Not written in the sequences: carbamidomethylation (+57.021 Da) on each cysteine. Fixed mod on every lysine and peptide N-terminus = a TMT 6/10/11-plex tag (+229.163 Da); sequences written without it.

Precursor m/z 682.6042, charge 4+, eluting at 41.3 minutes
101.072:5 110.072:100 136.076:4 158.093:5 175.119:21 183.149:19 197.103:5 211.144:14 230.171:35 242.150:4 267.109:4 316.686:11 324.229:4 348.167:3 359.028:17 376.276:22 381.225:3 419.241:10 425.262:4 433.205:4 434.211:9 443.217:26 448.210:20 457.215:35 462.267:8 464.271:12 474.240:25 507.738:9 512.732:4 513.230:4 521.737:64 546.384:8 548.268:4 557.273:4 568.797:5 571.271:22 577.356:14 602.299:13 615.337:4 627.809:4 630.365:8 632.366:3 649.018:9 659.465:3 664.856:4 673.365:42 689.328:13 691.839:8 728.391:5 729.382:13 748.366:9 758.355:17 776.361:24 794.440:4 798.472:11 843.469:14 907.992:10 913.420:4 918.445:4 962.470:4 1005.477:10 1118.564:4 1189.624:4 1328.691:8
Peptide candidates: {"EDQSSHEVLQPLLSSSEGRPFR": "very high, 99%"}
Modified residues: only the fixed ones
Mass error: +1.8 ppm
Cleavages seen: 12 of 21
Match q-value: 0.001
Protein match: HECT domain E3 ubiquitin protein ligase 4 (Hectd4, E9Q2E4)
Taxon: Mus musculus
Precursor neutral mass: 2726.388 Da
Labelled peaks:
ion	m/z
immonium Q	101.072
immonium H	110.072
y1-17	158.093
y1	175.119
internal PL-28	183.149
internal PL	211.144
intact tag	230.171
internal LQ	242.150
internal HE	267.109
y5(2+)	316.686
internal PLL	324.229
y3	419.241
b6-18(2+)	448.210
b6(2+)	457.215
b2	474.240
b7-18(2+)	512.732
b7-18(2+) M+1	513.230
b7(2+)	521.737
b8(2+)	571.271
b3	602.299
y5-17	615.337
b9(2+)	627.809
y5	632.366
y12-17(2+)	664.856
y12(2+)	673.365
b4	689.328
b10(2+)	691.839
y13-18(2+)	728.391
a5	748.366
b5-18	758.355
b5	776.361
y15(2+)	843.469
y16(2+)	907.992
b6	913.420
y8-17	918.445
y9-17	1005.477
y10-17	1118.564
y12-17	1328.691

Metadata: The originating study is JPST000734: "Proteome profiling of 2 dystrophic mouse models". The sample originates from Mus musculus. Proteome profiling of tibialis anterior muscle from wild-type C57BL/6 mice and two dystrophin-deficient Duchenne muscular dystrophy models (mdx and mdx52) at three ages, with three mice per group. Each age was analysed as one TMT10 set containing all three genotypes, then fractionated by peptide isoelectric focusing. Experimental condition: strain: C57BL/6 background; material: tibialis anterior muscle; health: mixed: healthy and Duchenne muscular dystrophy models; time: 80 weeks of age; multiplexed genotypes: wild type, mdx, mdx52 (3 mice each); fraction: IEF fraction 64. Digestion was done with trypsin. The spectra come from Q Exactive, and fragmentation was by HCD.